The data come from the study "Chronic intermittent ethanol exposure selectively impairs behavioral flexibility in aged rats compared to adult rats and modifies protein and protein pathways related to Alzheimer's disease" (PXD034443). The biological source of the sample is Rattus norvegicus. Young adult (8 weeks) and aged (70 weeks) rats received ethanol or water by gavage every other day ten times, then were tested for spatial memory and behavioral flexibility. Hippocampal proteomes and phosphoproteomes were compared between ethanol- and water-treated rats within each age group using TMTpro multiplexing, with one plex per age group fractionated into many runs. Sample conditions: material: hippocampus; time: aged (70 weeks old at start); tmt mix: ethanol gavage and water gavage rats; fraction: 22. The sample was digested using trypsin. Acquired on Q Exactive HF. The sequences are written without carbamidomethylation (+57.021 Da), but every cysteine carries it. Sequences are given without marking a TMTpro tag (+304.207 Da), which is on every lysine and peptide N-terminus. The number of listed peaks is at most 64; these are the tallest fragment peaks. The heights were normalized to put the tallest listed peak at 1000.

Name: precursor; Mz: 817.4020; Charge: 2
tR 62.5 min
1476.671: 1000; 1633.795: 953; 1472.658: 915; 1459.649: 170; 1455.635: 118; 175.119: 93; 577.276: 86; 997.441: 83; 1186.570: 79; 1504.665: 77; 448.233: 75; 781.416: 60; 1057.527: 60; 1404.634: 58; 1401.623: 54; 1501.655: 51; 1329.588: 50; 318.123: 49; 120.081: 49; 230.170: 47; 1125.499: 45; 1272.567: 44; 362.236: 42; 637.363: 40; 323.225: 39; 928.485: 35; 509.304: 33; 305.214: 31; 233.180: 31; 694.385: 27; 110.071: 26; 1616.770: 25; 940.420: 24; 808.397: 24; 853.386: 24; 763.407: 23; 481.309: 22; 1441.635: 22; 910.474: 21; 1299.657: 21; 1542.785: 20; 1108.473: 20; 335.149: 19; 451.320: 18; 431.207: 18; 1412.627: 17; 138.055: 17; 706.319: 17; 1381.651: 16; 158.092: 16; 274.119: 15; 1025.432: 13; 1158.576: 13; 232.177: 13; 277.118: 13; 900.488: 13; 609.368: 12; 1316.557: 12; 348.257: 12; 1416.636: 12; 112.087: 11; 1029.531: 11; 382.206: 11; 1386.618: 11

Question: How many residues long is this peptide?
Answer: It has 11 residues.

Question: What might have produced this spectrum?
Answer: GFQGSFEELCR (confident)

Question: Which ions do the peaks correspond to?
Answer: 1633.795 (p) | 175.119 (y1) | 577.276 (y4) | 997.441 (y8) | 1186.570 (b8) | 448.233 (y3) | 781.416 (b5) | 1057.527 (b7) | 318.123 (y2-NH3) | 120.081 (F immonium) | 1125.499 (y9) | 1272.567 (y10) | 362.236 (b1) | 637.363 (b3) | 928.485 (b6) | 509.304 (b2) | 305.214 (cleaved tag) | 694.385 (b4) | 940.420 (y7) | 808.397 (p-H2O^2) | 853.386 (y6) | 763.407 (b5-H2O) | 481.309 (a2) | 910.474 (b6-H2O) | 1299.657 (b9) | 1108.473 (y9-NH3) | 335.149 (y2) | 431.207 (y3-NH3) | 706.319 (y5) | 158.092 (y1-NH3) | 1158.576 (a8) | 900.488 (a6) | 609.368 (a3) | 112.087 (R-NH3 immonium) | 1029.531 (a7)